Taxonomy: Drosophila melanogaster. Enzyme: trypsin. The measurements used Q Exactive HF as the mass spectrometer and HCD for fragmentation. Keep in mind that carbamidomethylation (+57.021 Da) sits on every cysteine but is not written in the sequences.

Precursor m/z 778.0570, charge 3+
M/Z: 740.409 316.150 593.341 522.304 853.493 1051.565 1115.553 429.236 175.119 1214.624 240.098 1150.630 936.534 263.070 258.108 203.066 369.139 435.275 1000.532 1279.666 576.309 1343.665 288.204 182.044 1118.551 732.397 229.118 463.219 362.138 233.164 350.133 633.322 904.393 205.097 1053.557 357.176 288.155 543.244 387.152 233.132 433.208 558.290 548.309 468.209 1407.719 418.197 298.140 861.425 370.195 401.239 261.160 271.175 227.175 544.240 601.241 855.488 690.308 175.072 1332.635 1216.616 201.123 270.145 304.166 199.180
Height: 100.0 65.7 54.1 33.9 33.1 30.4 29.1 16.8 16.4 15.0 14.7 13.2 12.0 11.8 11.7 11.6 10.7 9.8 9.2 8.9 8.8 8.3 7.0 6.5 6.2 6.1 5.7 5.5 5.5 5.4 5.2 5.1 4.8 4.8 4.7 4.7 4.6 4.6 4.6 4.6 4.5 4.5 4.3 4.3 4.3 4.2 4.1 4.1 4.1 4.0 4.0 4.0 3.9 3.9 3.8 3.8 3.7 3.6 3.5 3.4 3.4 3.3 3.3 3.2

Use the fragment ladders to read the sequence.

Precursor at m/z 778.0570 and 3+, hence neutral mass 2331.149 Da.

y series, C-terminal residue first, counted from water plus a proton (19.018):
y1 175.119: +156.101 = R
y2 288.204: +113.085 = L/I
y3 435.275: +147.071 = F
y4 522.304: +87.029 = S
y5 593.341: +71.037 = A
y6 740.409: +147.068 = F
y7 853.493: +113.084 = L/I
y8 1000.532: +147.039 = M(+15.99)
y9 1115.553: +115.021 = D
y10 1214.624: +99.071 = V
y11 1343.665: +129.041 = E
Intact peptide (MH+) less the final y ion: 988.49 = a gap (residues unknown)

Stepping through the b ions from the N-terminus, beginning from a proton (1.007):
b2 203.066: +202.059 = a gap consistent with A + M, or D + S
b3 316.150: +113.084 = L/I
b4 429.236: +113.086 = L/I
b5 576.309: +147.073 = F
b6 633.322: +57.013 = G
b7 732.397: +99.075 = V
b8 861.425: +129.028 = E
b? 1332.635: +471.210 = a gap (residues unknown)

From b 861.425, y 1343.665 and the neutral mass: 128.07 = Q

So far the sequence reads [202.059]LLFGVEQEVDM[Oxidation]LFASFLR, with masses in place of the unread parts. Any L could be I.

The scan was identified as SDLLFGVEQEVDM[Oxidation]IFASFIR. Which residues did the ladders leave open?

The gap of 202.059 is SD, calculated 202.059.
The whole peptide comes to 2331.146 Da, against 2331.149 measured.

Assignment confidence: 99%
Fragment assignments: 175.119 y_1 +R, 288.204 y_2 +I, 435.275 y_3 +F, 522.304 y_4 +S, 593.341 y_5 +A, 740.409 y_6 +F, 853.493 y_7 +I, 1000.532 y_8 +M[Oxidation], 1115.553 y_9 +D, 1214.624 y_10 +V, 1343.665 y_11 +E, 203.066 b_2 +SD, 316.150 b_3 +L, 429.236 b_4 +L, 576.309 b_5 +F, 633.322 b_6 +G, 732.397 b_7 +V, 861.425 b_8 +E, 1118.551 b_10 +QE, 1332.635 b_12 +VD, 271.175 y_2-NH3, 936.534 y_8-CH4SO, 1150.630 y_10-CH4SO, 1279.666 y_11-CH4SO, 1407.719 y_12-CH4SO, 298.140 b_3-H2O, 175.072 a_2, 288.155 a_3, 401.239 a_4, 548.309 a_5, 199.180 LL-CO internal, 201.123 DL-CO internal, 205.097 FG internal, 227.175 LL internal, 229.118 DL internal, 233.164 LF-CO internal, 240.098 EQ-H2O internal, 258.108 EQ internal, 261.160 LF internal, 263.070 DM[Oxidation] internal, 304.166 FGV internal, 357.176 VEQ internal, 362.138 VDM[Oxidation] internal, 369.139 EQE-H2O internal, 387.152 EQE internal, 433.208 FGVE internal